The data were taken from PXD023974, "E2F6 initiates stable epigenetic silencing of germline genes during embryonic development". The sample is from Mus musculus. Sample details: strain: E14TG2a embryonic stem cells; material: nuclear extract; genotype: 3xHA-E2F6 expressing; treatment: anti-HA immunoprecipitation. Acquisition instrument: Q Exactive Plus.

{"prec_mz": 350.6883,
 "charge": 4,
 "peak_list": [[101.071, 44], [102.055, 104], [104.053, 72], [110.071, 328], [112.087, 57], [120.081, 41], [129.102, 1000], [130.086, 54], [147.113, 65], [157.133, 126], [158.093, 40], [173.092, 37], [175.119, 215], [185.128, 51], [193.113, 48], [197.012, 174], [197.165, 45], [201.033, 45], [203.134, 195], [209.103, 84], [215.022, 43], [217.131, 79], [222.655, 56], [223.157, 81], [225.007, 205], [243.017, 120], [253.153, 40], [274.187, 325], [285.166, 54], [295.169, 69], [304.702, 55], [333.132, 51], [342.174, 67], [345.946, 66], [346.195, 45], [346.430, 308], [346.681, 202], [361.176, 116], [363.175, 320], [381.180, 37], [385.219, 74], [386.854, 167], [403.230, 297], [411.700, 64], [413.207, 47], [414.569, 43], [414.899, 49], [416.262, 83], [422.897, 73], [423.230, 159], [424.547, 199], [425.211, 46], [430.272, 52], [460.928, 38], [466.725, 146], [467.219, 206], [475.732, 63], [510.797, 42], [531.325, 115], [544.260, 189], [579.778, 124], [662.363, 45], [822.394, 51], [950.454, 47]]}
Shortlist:
- KLAHQC[Carbamidomethyl]MKEVR (very high)
Mass error: +1.2 ppm
Matched intensity: 57%
Cleavages seen: 10 of 10
Species: Mus musculus
Neutral mass: 1398.724 Da
Residues whose order the peaks leave open: none
Matched peaks: 175.119 -> y1 | 274.187 -> y2 | 403.230 -> y3 | 531.325 -> y4 | 662.363 -> y5 | 822.394 -> y6 | 411.700 -> y6^2+ | 950.454 -> y7 | 475.732 -> y7^2+ | 544.260 -> y8^2+ | 363.175 -> y8^3+ | 579.778 -> y9^2+ | 386.854 -> y9^3+ | 424.547 -> y10^3+ | 158.093 -> y1-NH3 | 385.219 -> y3-H2O | 193.113 -> y3-H2O^2+ | 466.725 -> y7-H2O^2+ | 467.219 -> y7-NH3^2+ | 217.131 -> b4-NH3^2+ | 361.176 -> b6-NH3^2+ | 346.430 -> precursor-NH3^4+ | 157.133 -> int LA-CO | 185.128 -> int LA | 209.103 -> int AH | 101.071 -> Q immonium | 102.055 -> E immonium | 104.053 -> M immonium | 110.071 -> H immonium | 112.087 -> R-NH3 immonium | 346.681 -> precursor-NH3^4+ 13C